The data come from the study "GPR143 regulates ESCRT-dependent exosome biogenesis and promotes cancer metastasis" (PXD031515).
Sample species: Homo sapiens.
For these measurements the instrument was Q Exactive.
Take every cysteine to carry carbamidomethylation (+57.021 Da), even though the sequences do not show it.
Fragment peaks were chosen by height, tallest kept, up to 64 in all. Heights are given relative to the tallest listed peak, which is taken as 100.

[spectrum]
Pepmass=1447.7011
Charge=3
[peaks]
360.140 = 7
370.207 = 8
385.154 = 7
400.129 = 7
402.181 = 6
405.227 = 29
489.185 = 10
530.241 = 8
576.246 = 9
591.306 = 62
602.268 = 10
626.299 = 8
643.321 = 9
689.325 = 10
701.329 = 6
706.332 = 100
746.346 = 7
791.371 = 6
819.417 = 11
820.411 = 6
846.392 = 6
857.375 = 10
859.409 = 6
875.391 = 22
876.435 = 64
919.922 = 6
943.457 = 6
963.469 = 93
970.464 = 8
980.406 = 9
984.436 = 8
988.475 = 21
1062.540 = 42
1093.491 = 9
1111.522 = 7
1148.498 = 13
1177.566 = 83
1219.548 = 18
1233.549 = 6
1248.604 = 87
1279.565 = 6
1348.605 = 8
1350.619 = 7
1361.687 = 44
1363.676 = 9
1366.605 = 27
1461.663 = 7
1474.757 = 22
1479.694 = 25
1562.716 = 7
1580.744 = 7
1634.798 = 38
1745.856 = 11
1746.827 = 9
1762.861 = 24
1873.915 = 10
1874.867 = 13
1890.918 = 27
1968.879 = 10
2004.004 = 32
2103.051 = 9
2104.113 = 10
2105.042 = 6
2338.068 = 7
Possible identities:
#1 ISSAGCLGELCAFLTEEELSAVLQQCLLADVSGIDWMVR (99%)
PTMs: only the fixed ones; Molecular formula: C187H302N48O62S4; Cleavages seen: 26 of 38; From protein: Stalled ribosome sensor GCN1 (GCN1, Q92616); Protein's organism: Homo sapiens; Residues whose order the peaks leave open: I1-C6, E16-A21, M37-R39
Fragment matches:
* 360.140 = internal TEE
* 370.207 = internal LQQ
* 402.181 = internal QCL
* 405.227 = y3
* 489.185 = internal TEEE
* 530.241 = internal LQQC
* 576.246 = b6
* 591.306 = y4
* 689.325 = b7
* 706.332 = y5
* 746.346 = b8
* 819.417 = y6
* 820.411 = y6 M+1
* 857.375 = b9-18
* 859.409 = y7-17
* 875.391 = b9
* 876.435 = y7
* 963.469 = y8
* 970.464 = b10-18
* 988.475 = b10
* 1062.540 = y9
* 1148.498 = b11
* 1177.566 = y10
* 1219.548 = b12
* 1248.604 = y11
* 1348.605 = b13-18
* 1361.687 = y12
* 1366.605 = b13
* 1474.757 = y13
* 1479.694 = b14
* 1562.716 = b15-18
* 1580.744 = b15
* 1634.798 = y14
* 1762.861 = y15
* 1890.918 = y16
* 2004.004 = y17
* 2103.051 = y18
* 2338.068 = b22